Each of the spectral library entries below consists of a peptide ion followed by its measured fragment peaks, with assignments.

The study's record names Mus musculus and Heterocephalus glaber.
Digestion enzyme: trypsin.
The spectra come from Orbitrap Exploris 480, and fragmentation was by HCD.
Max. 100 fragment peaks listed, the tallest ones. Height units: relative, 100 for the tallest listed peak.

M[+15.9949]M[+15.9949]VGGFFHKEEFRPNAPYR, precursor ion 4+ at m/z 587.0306
-----
mz 110.071 intensity 11 (Imm-H)
mz 112.087 intensity 2 (Imm-R-NH3)
mz 120.081 intensity 8 (Imm-F)
mz 129.103 intensity 4
mz 139.051 intensity 2
mz 139.087 intensity 3
mz 150.056 intensity 3
mz 167.083 intensity 3
mz 175.119 intensity 9 (y1)
mz 200.140 intensity 5
mz 203.085 intensity 8
mz 214.054 intensity 6
mz 221.092 intensity 4
mz 227.950 intensity 14
mz 231.080 intensity 4 (b2-CH4SO)
mz 266.159 intensity 2
mz 272.135 intensity 2
mz 295.079 intensity 6 (b2)
mz 330.150 intensity 4 (b3-CH4SO)
mz 390.173 intensity 3
mz 390.676 intensity 4
mz 443.215 intensity 3
mz 456.255 intensity 2
mz 457.891 intensity 2
mz 458.224 intensity 3
mz 465.246 intensity 4
mz 466.198 intensity 2
mz 475.882 intensity 4
mz 490.558 intensity 8
mz 499.257 intensity 2
mz 505.234 intensity 4
mz 505.567 intensity 4
mz 510.775 intensity 14 (y8 2+)
mz 510.875 intensity 2
mz 515.263 intensity 11 (y12 3+)
mz 516.288 intensity 2
mz 530.264 intensity 2
mz 531.581 intensity 3
mz 537.262 intensity 5
mz 543.768 intensity 4
mz 544.018 intensity 5
mz 545.590 intensity 3
mz 545.916 intensity 2
mz 546.259 intensity 5
mz 548.024 intensity 2
mz 550.778 intensity 3
mz 551.025 intensity 3
mz 551.261 intensity 11
mz 555.033 intensity 14
mz 555.282 intensity 18
mz 556.936 intensity 2
mz 557.266 intensity 32
mz 560.261 intensity 7
mz 564.284 intensity 4 (y13 3+)
mz 565.938 intensity 18
mz 566.267 intensity 27
mz 571.031 intensity 4 (parent-CH4SO 4+)
mz 571.284 intensity 7 (parent-CH4SO 4+ isotope)
mz 571.941 intensity 100
mz 575.291 intensity 9 (y9 2+)
mz 580.613 intensity 6
mz 580.943 intensity 14
mz 602.315 intensity 2
mz 613.310 intensity 2 (y14 3+)
mz 630.811 intensity 3 (y10-H2O 2+)
mz 631.307 intensity 3 (y10-NH3 2+)
mz 632.316 intensity 6 (y15 3+)
mz 634.238 intensity 2
mz 639.814 intensity 27 (y10 2+)
mz 645.331 intensity 2
mz 645.655 intensity 2
mz 645.988 intensity 3
mz 651.325 intensity 41 (y16 3+)
mz 674.338 intensity 5
mz 684.349 intensity 26 (y17 3+)
mz 688.003 intensity 3
mz 700.340 intensity 2 (y6-NH3)
mz 703.863 intensity 31 (y11 2+)
mz 704.010 intensity 3
mz 705.360 intensity 2
mz 712.353 intensity 3
mz 713.809 intensity 3
mz 717.372 intensity 7 (y6)
mz 734.022 intensity 2
mz 735.337 intensity 2
mz 735.828 intensity 2
mz 748.843 intensity 2
mz 757.347 intensity 2
mz 763.881 intensity 2 (y12-NH3 2+)
mz 770.355 intensity 3
mz 772.393 intensity 14 (y12 2+)
mz 780.386 intensity 2
mz 845.935 intensity 6 (y13 2+)
mz 929.480 intensity 3
mz 948.481 intensity 3
mz 976.487 intensity 3 (y16 2+)
mz 976.990 intensity 8
mz 979.501 intensity 2
mz 981.472 intensity 3
mz 1031.514 intensity 2
-----
Estimated confidence: almost certain

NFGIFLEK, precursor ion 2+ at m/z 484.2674
-----
mz 120.081 intensity 100 (Imm-F)
mz 120.092 intensity 5
mz 129.102 intensity 16 (y1-H2O)
mz 130.065 intensity 15
mz 130.087 intensity 10 (y1-NH3)
mz 136.076 intensity 6
mz 147.113 intensity 20 (y1)
mz 171.113 intensity 5 (internal GI)
mz 172.075 intensity 5
mz 175.087 intensity 14
mz 175.118 intensity 3
mz 204.136 intensity 3
mz 205.098 intensity 3 (internal FG)
mz 215.082 intensity 13
mz 217.097 intensity 23
mz 227.921 intensity 4
mz 227.951 intensity 33
mz 233.165 intensity 12 (internal IF-CO)
mz 234.124 intensity 88 (a2)
mz 240.135 intensity 6
mz 243.077 intensity 14
mz 243.134 intensity 6 (internal LE)
mz 245.092 intensity 4 (b2-NH3)
mz 255.173 intensity 3
mz 258.146 intensity 22 (y2-H2O)
mz 261.160 intensity 16 (internal IF)
mz 262.118 intensity 16 (b2)
mz 273.159 intensity 6
mz 276.155 intensity 28 (y2)
mz 285.090 intensity 6
mz 302.114 intensity 5 (b3-NH3)
mz 318.182 intensity 43 (internal FGI)
mz 319.141 intensity 7 (b3)
mz 328.165 intensity 9
mz 370.178 intensity 6
mz 389.240 intensity 29 (y3)
mz 398.171 intensity 8
mz 403.266 intensity 4
mz 431.265 intensity 9 (internal GIFL)
mz 432.232 intensity 14
mz 432.740 intensity 7
mz 447.229 intensity 5
mz 467.239 intensity 28
mz 475.233 intensity 5
mz 475.758 intensity 6
mz 493.249 intensity 4
mz 501.278 intensity 4
mz 536.308 intensity 63 (y4)
mz 545.239 intensity 13
mz 559.510 intensity 3
mz 562.267 intensity 3 (b5-NH3)
mz 583.280 intensity 3
mz 649.395 intensity 18 (y5)
mz 671.374 intensity 3
mz 704.355 intensity 5
mz 706.413 intensity 87 (y6)
mz 716.392 intensity 4
mz 853.484 intensity 11 (y7)
mz 863.467 intensity 14
-----
Estimated confidence: almost certain

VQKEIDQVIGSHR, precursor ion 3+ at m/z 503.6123
-----
mz 110.071 intensity 6 (Imm-H)
mz 120.081 intensity 22
mz 129.103 intensity 9
mz 133.043 intensity 4
mz 146.064 intensity 9
mz 147.113 intensity 4
mz 169.097 intensity 4
mz 169.134 intensity 6
mz 174.058 intensity 15
mz 175.119 intensity 14 (y1)
mz 185.165 intensity 5
mz 201.123 intensity 8 (internal ID-CO)
mz 209.560 intensity 3
mz 214.117 intensity 3
mz 226.119 intensity 5
mz 227.934 intensity 31
mz 229.119 intensity 5 (internal ID)
mz 233.165 intensity 6
mz 240.099 intensity 5
mz 240.136 intensity 4
mz 242.150 intensity 3
mz 258.111 intensity 4
mz 285.162 intensity 8 (y5 2+)
mz 289.086 intensity 14
mz 302.667 intensity 6
mz 329.182 intensity 5
mz 359.208 intensity 11
mz 372.187 intensity 4
mz 382.181 intensity 3 (y3-NH3)
mz 384.720 intensity 5
mz 399.211 intensity 8 (y3)
mz 401.706 intensity 3
mz 402.172 intensity 3
mz 407.718 intensity 4
mz 412.226 intensity 4 (b7-H2O 2+)
mz 416.723 intensity 5
mz 421.228 intensity 4 (b7 2+)
mz 421.723 intensity 3
mz 438.221 intensity 4 (y4-H2O)
mz 439.209 intensity 6 (y4-NH3)
mz 453.253 intensity 4
mz 456.232 intensity 100 (y4)
mz 462.245 intensity 4 (b8-NH3 2+)
mz 471.251 intensity 21
mz 483.304 intensity 8
mz 485.281 intensity 3 (b4)
mz 491.750 intensity 11
mz 505.746 intensity 18
mz 540.329 intensity 21
mz 547.303 intensity 8 (b10-NH3 2+)
mz 552.292 intensity 7 (y5-NH3)
mz 554.275 intensity 3
mz 569.316 intensity 67 (y5)
mz 582.292 intensity 5
mz 584.335 intensity 8
mz 589.805 intensity 4
mz 603.808 intensity 6
mz 604.321 intensity 31
mz 628.329 intensity 4
mz 648.357 intensity 5
mz 653.414 intensity 4
mz 668.382 intensity 24 (y6)
mz 683.824 intensity 3
mz 705.371 intensity 6 (y12 2+)
mz 713.380 intensity 9 (b6)
mz 717.407 intensity 5
mz 727.403 intensity 5
mz 742.371 intensity 6
mz 745.385 intensity 7
mz 768.439 intensity 10
mz 777.352 intensity 6
mz 796.447 intensity 10 (y7)
mz 805.400 intensity 4
mz 824.424 intensity 5 (b7-NH3)
mz 832.438 intensity 8
mz 841.446 intensity 14 (b7)
mz 923.508 intensity 4
mz 925.493 intensity 5
mz 940.516 intensity 4 (b8)
mz 1010.496 intensity 5
mz 1038.571 intensity 5
mz 1167.603 intensity 6
mz 1444.415 intensity 4
-----
Estimated confidence: almost certain

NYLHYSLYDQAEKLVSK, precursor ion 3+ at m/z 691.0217
-----
mz 110.071 intensity 44 (Imm-H)
mz 120.081 intensity 17
mz 129.102 intensity 56 (y1-H2O)
mz 130.086 intensity 11 (y1-NH3)
mz 136.076 intensity 100 (Imm-Y)
mz 147.113 intensity 28 (y1)
mz 167.094 intensity 14
mz 175.119 intensity 11
mz 178.062 intensity 10
mz 195.088 intensity 43
mz 201.089 intensity 10 (internal AE)
mz 201.124 intensity 8 (internal SL)
mz 216.135 intensity 8 (y2-H2O)
mz 223.155 intensity 12 (internal LH-CO)
mz 227.921 intensity 18
mz 227.953 intensity 83
mz 233.093 intensity 10
mz 234.146 intensity 45 (y2)
mz 240.135 intensity 12 (internal EK-H2O)
mz 244.093 intensity 8 (internal DQ)
mz 250.119 intensity 67 (a2)
mz 251.151 intensity 19 (internal LH)
mz 258.148 intensity 9 (internal EK)
mz 273.135 intensity 13 (internal HY-CO)
mz 278.115 intensity 41 (b2)
mz 279.098 intensity 11 (internal YD)
mz 301.129 intensity 14 (internal HY)
mz 301.188 intensity 13
mz 303.213 intensity 7
mz 333.213 intensity 12 (y3)
mz 336.120 intensity 17
mz 356.148 intensity 9
mz 358.153 intensity 21
mz 371.239 intensity 11
mz 391.199 intensity 21 (b3)
mz 392.193 intensity 7
mz 407.153 intensity 7
mz 414.214 intensity 15 (internal YLH)
mz 442.276 intensity 9
mz 442.778 intensity 16
mz 443.262 intensity 19 (y8-NH3 2+)
mz 444.305 intensity 7
mz 446.297 intensity 21 (y4)
mz 451.772 intensity 7 (y8 2+)
mz 500.268 intensity 9 (y9-H2O 2+)
mz 501.247 intensity 11 (internal LHYS)
mz 509.282 intensity 8 (y9 2+)
mz 528.251 intensity 27 (b4)
mz 533.748 intensity 8
mz 540.262 intensity 9
mz 561.297 intensity 9
mz 574.396 intensity 19 (y5)
mz 585.273 intensity 8 (b9 2+)
mz 590.815 intensity 8 (y10 2+)
mz 629.269 intensity 8
mz 663.331 intensity 9
mz 664.317 intensity 12
mz 675.323 intensity 10
mz 679.367 intensity 22
mz 685.348 intensity 11 (parent-NH3 3+)
mz 703.435 intensity 23 (y6)
mz 739.394 intensity 10
mz 757.439 intensity 30 (y7-NH3)
mz 760.359 intensity 14
mz 761.341 intensity 9
mz 764.386 intensity 7
mz 772.407 intensity 15 (y13 2+)
mz 772.911 intensity 16 (y13 2+ isotope)
mz 774.475 intensity 35 (y7)
mz 778.362 intensity 24 (b6)
mz 779.346 intensity 20
mz 803.410 intensity 13
mz 806.979 intensity 14
mz 807.483 intensity 15
mz 811.369 intensity 8
mz 813.415 intensity 10
mz 832.432 intensity 11 (y14-NH3 2+)
mz 840.940 intensity 20 (y14 2+)
mz 841.447 intensity 28 (y14 2+ isotope)
mz 857.503 intensity 38
mz 862.414 intensity 9
mz 863.431 intensity 10
mz 873.434 intensity 25 (b7-H2O)
mz 885.515 intensity 10 (y8-NH3)
mz 891.437 intensity 31 (b7)
mz 902.539 intensity 9 (y8)
mz 928.461 intensity 7
mz 930.028 intensity 11
mz 931.019 intensity 7
mz 933.456 intensity 8
mz 939.026 intensity 34
mz 939.534 intensity 44
mz 1017.557 intensity 22 (y9)
mz 1048.510 intensity 8
mz 1054.499 intensity 9 (b8)
mz 1066.492 intensity 10
mz 1169.536 intensity 16 (b9)
mz 1180.628 intensity 19 (y10)
mz 1297.592 intensity 8 (b10)
mz 1380.749 intensity 8 (y12)
-----
Estimated confidence: almost certain

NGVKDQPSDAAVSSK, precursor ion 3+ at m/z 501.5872
-----
mz 118.887 intensity 14
mz 129.103 intensity 26 (y1-H2O)
mz 172.072 intensity 17 (b2)
mz 173.322 intensity 15
mz 188.012 intensity 17
mz 227.932 intensity 100
mz 227.963 intensity 36
mz 240.575 intensity 14
mz 321.177 intensity 49 (y3)
mz 420.245 intensity 21 (y4)
mz 491.280 intensity 30 (y5)
mz 562.318 intensity 21 (y6)
mz 642.322 intensity 34 (b6)
mz 677.347 intensity 26 (y7)
mz 888.430 intensity 22
-----
Estimated confidence: almost certain